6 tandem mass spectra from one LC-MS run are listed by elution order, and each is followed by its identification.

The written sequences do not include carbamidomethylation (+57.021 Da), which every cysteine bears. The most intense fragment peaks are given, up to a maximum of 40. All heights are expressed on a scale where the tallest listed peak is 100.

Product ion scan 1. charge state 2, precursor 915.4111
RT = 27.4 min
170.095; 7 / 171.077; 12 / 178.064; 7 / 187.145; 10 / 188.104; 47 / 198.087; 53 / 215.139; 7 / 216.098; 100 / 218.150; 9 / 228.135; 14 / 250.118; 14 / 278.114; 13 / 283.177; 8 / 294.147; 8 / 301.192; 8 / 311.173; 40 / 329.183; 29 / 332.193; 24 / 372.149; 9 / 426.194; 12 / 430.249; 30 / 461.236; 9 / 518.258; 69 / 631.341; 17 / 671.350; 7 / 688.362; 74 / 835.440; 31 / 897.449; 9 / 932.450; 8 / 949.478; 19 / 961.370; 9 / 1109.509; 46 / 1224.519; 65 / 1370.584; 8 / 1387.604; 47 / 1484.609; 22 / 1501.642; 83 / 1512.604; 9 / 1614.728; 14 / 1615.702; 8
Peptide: NTINYDCNFGLGENAK
Conf.: almost certain, 99%
Modified residues: only the fixed ones
Matched intensity: 89%
Cleavages seen: 13 of 15
Neutral mass: 1828.808 Da
Peaks accounted for:
187.145 → int. TI-CO
188.104 → a(2)
198.087 → b(2)-H2O
215.139 → int. TI
216.098 → b(2)
218.150 → y(2)
228.135 → int. IN
250.118 → int. NY-CO
278.114 → int. NY
301.192 → a(3)
311.173 → b(3)-H2O
329.183 → b(3)
332.193 → y(3)
372.149 → int. GENA
426.194 → b(4)-NH3
461.236 → y(4)
518.258 → y(5)
631.341 → y(6)
688.362 → y(7)
835.440 → y(8)
932.450 → y(9)-NH3
949.478 → y(9)
1109.509 → y(10)
1224.519 → y(11)
1370.584 → y(12)-NH3
1387.604 → y(12)
1484.609 → y(13)-NH3
1501.642 → y(13)
1614.728 → y(14)

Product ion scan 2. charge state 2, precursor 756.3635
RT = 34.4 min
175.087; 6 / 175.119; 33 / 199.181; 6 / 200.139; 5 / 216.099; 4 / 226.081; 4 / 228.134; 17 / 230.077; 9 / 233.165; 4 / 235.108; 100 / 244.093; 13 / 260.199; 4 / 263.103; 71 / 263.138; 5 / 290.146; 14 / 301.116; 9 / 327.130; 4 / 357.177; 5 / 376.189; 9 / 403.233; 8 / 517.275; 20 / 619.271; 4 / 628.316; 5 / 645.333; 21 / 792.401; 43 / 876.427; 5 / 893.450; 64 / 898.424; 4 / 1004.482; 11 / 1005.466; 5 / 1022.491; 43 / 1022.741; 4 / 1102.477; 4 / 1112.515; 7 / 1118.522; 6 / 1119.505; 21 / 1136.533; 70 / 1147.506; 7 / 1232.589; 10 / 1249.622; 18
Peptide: DFLNETFQNIDR
Conf.: almost certain, 99%
Modified residues: none
Matched intensity: 89%
Cleavages seen: 10 of 11
Neutral mass: 1510.712 Da
Peaks accounted for:
175.119 → y(1)
200.139 → int. LN-CO
216.099 → int. NE-CO
226.081 → int. NE-H2O
228.134 → int. LN
235.108 → a(2)
244.093 → int. NE
263.103 → b(2)
290.146 → y(2)
357.177 → int. LNE
376.189 → b(3)
403.233 → y(3)
517.275 → y(4)
619.271 → b(5)
645.333 → y(5)
792.401 → y(6)
876.427 → y(7)-NH3
893.450 → y(7)
1004.482 → y(8)-H2O
1005.466 → y(8)-NH3
1022.491 → y(8)
1118.522 → y(9)-H2O
1119.505 → y(9)-NH3
1136.533 → y(9)
1232.589 → y(10)-NH3
1249.622 → y(10)

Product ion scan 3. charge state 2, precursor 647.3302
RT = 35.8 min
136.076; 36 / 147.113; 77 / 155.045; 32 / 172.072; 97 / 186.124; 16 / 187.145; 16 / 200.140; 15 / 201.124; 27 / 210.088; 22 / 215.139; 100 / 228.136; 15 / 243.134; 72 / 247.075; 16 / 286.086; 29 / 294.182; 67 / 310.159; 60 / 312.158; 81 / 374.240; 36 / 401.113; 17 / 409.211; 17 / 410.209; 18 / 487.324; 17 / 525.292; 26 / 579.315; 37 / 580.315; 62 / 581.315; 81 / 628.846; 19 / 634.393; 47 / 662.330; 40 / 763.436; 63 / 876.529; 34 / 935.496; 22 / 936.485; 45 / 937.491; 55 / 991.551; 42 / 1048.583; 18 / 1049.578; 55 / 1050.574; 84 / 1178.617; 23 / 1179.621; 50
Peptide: GNMDIEFLNIK
Conf.: almost certain, 99%
Modified residues: none
Matched intensity: 29%
Cleavages seen: 8 of 10
Neutral mass: 1292.646 Da
Peaks accounted for:
147.113 → y(1)
155.045 → b(2)-NH3
172.072 → b(2)
286.086 → b(3)-NH3
374.240 → y(3)
401.113 → b(4)-NH3
487.324 → y(4)
634.393 → y(5)
763.436 → y(6)
876.529 → y(7)
991.551 → y(8)

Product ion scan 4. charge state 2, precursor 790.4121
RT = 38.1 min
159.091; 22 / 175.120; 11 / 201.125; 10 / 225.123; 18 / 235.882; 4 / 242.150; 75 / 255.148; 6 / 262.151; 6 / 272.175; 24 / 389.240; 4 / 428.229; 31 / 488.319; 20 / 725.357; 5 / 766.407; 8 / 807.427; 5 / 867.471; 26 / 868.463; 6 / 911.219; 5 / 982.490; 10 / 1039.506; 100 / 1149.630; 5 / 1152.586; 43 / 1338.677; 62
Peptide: LQWIGDTYDILSR
Conf.: almost certain, 99%
Modified residues: none
Matched intensity: 88%
Cleavages seen: 9 of 12
Neutral mass: 1578.810 Da
Peaks accounted for:
159.091 → immonium W
175.120 → y(1)
201.125 → int. LS
225.123 → b(2)-NH3
242.150 → b(2)
262.151 → y(2)
428.229 → b(3)
488.319 → y(4)
725.357 → y(12)-NH3^2+
766.407 → y(6)
867.471 → y(7)
982.490 → y(8)
1039.506 → y(9)
1152.586 → y(10)
1338.677 → y(11)

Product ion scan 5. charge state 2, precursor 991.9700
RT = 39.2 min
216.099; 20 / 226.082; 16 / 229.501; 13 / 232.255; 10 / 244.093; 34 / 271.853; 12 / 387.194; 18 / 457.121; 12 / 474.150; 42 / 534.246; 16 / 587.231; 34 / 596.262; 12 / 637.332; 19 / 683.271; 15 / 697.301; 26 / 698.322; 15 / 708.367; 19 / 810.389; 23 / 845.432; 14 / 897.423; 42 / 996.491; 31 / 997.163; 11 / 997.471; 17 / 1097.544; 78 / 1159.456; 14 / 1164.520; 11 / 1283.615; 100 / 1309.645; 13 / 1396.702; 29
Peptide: NEDDLLWTVSLYEEEK
Conf.: almost certain, 99%
Modified residues: none
Matched intensity: 73%
Cleavages seen: 10 of 15
Neutral mass: 1981.925 Da
Peaks accounted for:
216.099 → a(2)
226.082 → b(2)-H2O
244.093 → b(2)
387.194 → y(3)-H2O
457.121 → b(4)-NH3
474.150 → b(4)
534.246 → y(4)
587.231 → b(5)
697.301 → y(5)
810.389 → y(6)
897.423 → y(7)
996.491 → y(8)
1097.544 → y(9)
1283.615 → y(10)
1396.702 → y(11)

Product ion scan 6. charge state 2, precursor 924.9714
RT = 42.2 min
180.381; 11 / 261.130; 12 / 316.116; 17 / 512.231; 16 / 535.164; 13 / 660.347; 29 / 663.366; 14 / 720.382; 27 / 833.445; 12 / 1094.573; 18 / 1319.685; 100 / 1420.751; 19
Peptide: EEGITPQNFLGFLNNR
Conf.: highly likely, 90%
Modified residues: none
Matched intensity: 83%
Cleavages seen: 6 of 15
Neutral mass: 1847.928 Da
Peaks accounted for:
316.116 → b(3)
512.231 → b(5)-H2O
660.347 → y(11)^2+
663.366 → y(5)
720.382 → y(6)
1094.573 → y(9)
1319.685 → y(11)
1420.751 → y(12)

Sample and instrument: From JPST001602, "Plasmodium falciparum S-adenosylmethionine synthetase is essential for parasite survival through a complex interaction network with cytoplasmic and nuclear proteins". Conditions of this sample: organism: Plasmodium falciparum; strain: NF54; extract: streptavidin pull-down of biotinylated proteins; method: nanoLC-MS/MS Orbitrap Exploris 480 DDA positive mode. Protease: trypsin. Note that fragmentation was by HCD.